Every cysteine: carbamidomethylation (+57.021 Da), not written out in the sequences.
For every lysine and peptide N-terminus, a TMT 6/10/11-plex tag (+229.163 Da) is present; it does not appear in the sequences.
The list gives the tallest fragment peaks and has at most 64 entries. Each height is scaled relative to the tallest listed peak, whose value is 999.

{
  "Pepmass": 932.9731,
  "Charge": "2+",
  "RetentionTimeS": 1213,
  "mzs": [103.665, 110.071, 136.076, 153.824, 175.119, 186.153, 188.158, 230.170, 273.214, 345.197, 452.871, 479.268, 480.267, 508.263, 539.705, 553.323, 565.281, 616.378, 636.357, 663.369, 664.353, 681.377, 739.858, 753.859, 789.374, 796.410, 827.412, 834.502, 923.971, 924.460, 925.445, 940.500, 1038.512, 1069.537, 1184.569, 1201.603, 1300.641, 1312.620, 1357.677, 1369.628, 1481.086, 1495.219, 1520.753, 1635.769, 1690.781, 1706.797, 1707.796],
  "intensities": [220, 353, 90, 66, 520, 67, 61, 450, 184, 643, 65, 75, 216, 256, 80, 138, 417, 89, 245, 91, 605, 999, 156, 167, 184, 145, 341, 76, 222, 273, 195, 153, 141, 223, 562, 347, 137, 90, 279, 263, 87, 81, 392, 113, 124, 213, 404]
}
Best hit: DYGVYLEDQGHALR
Certainty: 0.99
Other candidates: -
Theoretical neutral mass: 1863.9318 Da; Intensity explained: 79%; Backbone bonds with an ion: 13 of 13; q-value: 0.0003; Source protein: thioredoxin-dependent peroxiredoxin (PRDX4, A0A8V0XCV1); Order taken from the database: none
Marked peaks:
immonium H	110.071
immonium Y	136.076
y1+	175.119
tag ion	230.170
b1+	345.197
y4-NH3+	479.268
a2+	480.267
b2+	508.263
y5+	553.323
b3+	565.281
a4+	636.357
b4+	664.353
y6+	681.377
b11++	753.859
b12++	789.374
y7+	796.410
b5+	827.412
prec-H2O++	923.971
prec-NH3++	924.460
y8+	925.445
b6+	940.500
b7+	1069.537
b8+	1184.569
y10+	1201.603
y11+	1300.641
b9+	1312.620
y12+	1357.677
b10+	1369.628
y13+	1520.753

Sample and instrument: The analysed material came from Gallus gallus. Conditions of this sample: strain: specific-pathogen-free chicken; material: bursa of Fabricius; fraction: 5. Peptides were produced with trypsin as the protease. The spectra come from Q Exactive Plus, and fragmentation was by HCD.